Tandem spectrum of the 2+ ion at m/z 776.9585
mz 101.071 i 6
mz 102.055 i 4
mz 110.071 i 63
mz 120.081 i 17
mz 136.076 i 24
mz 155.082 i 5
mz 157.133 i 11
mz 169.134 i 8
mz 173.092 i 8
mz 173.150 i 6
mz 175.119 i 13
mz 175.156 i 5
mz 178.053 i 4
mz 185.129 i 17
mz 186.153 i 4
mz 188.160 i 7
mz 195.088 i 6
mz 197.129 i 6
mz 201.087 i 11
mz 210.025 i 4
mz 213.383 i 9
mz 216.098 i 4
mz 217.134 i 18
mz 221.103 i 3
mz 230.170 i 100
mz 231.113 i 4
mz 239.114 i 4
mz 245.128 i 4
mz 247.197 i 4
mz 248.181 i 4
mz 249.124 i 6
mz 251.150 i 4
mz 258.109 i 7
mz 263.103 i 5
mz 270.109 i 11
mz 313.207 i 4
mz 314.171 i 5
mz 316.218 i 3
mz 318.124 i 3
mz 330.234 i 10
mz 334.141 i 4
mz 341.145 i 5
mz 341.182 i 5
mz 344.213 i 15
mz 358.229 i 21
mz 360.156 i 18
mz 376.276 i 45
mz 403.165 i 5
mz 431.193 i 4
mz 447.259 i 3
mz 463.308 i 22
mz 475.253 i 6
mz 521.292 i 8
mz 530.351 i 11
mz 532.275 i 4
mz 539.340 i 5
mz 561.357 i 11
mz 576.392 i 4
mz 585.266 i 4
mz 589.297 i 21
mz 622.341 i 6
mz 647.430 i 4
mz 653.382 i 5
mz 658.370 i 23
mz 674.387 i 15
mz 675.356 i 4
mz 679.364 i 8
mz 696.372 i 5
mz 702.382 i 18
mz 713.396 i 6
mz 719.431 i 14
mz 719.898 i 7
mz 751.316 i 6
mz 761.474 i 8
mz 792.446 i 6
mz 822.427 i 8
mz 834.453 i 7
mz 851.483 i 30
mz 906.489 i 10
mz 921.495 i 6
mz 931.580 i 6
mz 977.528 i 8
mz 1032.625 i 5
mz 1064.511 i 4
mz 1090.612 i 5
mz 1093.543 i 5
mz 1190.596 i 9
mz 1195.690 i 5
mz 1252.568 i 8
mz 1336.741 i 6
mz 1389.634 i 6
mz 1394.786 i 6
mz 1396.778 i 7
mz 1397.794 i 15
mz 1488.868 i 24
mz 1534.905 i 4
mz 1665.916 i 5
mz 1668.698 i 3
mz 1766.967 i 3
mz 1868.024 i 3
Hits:
  (tmt)-QYTGINAISK(tmt) (very high, 99%)
Matched intensity: 31%
Backbone bonds with an ion: 9 of 9
Source protein: Actin-related protein 3 (ACTR3, P61158)
Residues: 255-264
Precursor neutral mass: 1551.902 Da
Stretches of unproven order: none
Peak assignments: immonium Q 101.071, immonium Y 136.076, tag ion 230.170, a(1) 330.234, b(1) 358.229, y(1) 376.276, y(2) 463.308, b(2) 521.292, y(3) 576.392, b(3) 622.341, y(4) 647.430, b(4) 679.364, y(5) 761.474, b(5) 792.446, b(6) 906.489, y(7) 931.580, b(7) 977.528, y(8) 1032.625, b(8) 1090.612, y(9) 1195.690

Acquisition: Organism: Homo sapiens. The sample: material: esophageal biopsy; multiplexed: Barrett's esophagus, paired adjacent normal and non-Barrett's control biopsies. Enzyme: trypsin. Recorded on Q Exactive HF-X. The software merged each recognised isotope cluster into one peak at charge 1.